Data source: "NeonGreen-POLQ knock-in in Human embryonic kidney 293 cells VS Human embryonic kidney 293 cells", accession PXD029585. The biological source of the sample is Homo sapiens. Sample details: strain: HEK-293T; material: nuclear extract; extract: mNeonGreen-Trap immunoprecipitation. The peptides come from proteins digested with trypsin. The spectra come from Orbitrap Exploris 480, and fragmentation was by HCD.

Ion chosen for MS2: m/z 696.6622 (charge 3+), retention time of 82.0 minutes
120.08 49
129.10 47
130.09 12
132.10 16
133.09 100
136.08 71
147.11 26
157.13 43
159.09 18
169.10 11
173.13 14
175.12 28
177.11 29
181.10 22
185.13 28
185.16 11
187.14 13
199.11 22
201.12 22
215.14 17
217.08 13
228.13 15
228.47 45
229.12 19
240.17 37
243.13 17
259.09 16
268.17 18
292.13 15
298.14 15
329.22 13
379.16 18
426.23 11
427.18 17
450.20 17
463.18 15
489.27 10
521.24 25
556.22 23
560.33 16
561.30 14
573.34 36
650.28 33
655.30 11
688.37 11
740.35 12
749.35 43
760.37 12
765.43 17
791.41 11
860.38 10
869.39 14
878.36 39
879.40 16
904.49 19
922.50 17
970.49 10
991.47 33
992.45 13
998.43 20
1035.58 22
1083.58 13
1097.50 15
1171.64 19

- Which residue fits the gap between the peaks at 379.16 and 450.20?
  Observed difference: 71.04. Matching residue: alanine (A). Residue mass: 71.04.

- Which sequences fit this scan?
  ALEEPAEEEVLEVEAACEK
Match probability: 99%

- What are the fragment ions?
  m/z 129.10: y_1-18
m/z 130.09: y_1-17
m/z 147.11: y_1
m/z 157.13: a_2
m/z 185.13: b_2
m/z 298.14: int EPA
m/z 379.16: y_3
m/z 427.18: int EEPA
m/z 450.20: y_4
m/z 521.24: y_5
m/z 556.22: int PAEEE
m/z 650.28: y_6
m/z 655.30: int PAEEEV
m/z 740.35: b_7
m/z 749.35: y_7
m/z 860.38: y_8-18
m/z 869.39: b_8
m/z 879.40: y_16-17^2
m/z 991.47: y_9
m/z 998.43: b_9
m/z 1097.50: b_10

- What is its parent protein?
  Zinc finger protein 710 (ZNF710, Q8N1W2), residues 75 to 93.